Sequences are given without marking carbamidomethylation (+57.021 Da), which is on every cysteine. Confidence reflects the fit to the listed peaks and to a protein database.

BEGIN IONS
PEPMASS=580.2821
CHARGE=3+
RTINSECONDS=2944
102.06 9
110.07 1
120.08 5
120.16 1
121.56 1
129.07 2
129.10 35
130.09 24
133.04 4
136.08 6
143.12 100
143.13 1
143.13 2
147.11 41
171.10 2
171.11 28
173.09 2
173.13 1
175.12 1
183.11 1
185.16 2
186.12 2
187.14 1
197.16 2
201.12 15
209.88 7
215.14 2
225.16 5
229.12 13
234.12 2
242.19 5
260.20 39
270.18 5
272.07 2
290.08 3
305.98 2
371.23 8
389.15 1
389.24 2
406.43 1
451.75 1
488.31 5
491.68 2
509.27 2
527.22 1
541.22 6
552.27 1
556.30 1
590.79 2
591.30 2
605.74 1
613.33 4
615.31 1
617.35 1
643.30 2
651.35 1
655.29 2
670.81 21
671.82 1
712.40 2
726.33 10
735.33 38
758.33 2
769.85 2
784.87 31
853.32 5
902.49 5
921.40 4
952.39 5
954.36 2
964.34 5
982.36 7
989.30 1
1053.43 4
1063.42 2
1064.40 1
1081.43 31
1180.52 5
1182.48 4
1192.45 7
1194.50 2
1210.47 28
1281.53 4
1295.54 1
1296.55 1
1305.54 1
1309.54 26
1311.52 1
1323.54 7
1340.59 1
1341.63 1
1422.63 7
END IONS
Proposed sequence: GLVECYDREEVEIK
Match confidence: 0.99
Elemental formula: C74H119N19O27S
Calculated monoisotopic mass: 1737.8244 Da
Error: +0.1 ppm
Bonds covered: 11 of 13
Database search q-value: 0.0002
Protein's organism: Clostridioides difficile
Measured neutral mass: 1737.824 Da
Residues whose order the peaks leave open: G1-L2, R8-E9
Labelled peaks: 147.11 -> y1 +K, 260.20 -> y2 +I, 389.24 -> y3 +E, 488.31 -> y4 +V, 617.35 -> y5 +E, 902.49 -> y7 +RE, 451.75 -> y7++, 509.27 -> y8++ +D, 590.79 -> y9++ +Y, 670.81 -> y10++ +C, 735.33 -> y11++ +E, 784.87 -> y12++ +V, 171.11 -> b2 +GL, 270.18 -> b3 +V, 129.10 -> y1-H2O, 130.09 -> y1-NH3, 371.23 -> y3-H2O, 726.33 -> y11-H2O++, 143.12 -> a2, 242.19 -> a3, 201.12 -> int VE-CO, 229.12 -> int VE, 272.07 -> int EC-H2O, 290.08 -> int EC, 102.06 -> imm E, 133.04 -> imm C(cam), 136.08 -> imm Y

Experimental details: The sample under study is from Clostridioides difficile 630. Digested with trypsin. The peptide ions were fragmented by HCD; the mass spectrometer was Q Exactive HF.